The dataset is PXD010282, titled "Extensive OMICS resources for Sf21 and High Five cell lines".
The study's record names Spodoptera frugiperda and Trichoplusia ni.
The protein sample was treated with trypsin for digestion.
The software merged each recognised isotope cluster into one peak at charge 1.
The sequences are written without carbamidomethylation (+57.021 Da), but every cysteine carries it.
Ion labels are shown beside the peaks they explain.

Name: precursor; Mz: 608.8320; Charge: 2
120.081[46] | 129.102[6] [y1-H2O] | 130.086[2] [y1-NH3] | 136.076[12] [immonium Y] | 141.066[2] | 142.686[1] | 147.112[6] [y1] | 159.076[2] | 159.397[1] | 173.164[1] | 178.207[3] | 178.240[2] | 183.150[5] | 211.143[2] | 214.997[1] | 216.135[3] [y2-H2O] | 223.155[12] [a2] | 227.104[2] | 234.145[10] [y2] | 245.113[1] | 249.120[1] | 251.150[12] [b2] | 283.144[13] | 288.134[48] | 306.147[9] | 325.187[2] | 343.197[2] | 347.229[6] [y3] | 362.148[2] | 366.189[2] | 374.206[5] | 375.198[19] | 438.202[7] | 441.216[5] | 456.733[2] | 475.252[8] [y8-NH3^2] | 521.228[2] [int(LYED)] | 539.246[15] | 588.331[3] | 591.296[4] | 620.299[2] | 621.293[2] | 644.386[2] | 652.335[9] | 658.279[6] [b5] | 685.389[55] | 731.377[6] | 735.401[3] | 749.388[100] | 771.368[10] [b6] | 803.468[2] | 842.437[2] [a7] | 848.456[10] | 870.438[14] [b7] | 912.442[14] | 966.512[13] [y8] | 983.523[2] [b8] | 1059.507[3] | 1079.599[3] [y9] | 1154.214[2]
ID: HLYEDLVISK (0.99)
Mods: none | Mass error: -0.4 ppm | Share of listed intensity explained: 24% | Cleavages seen: 7 of 9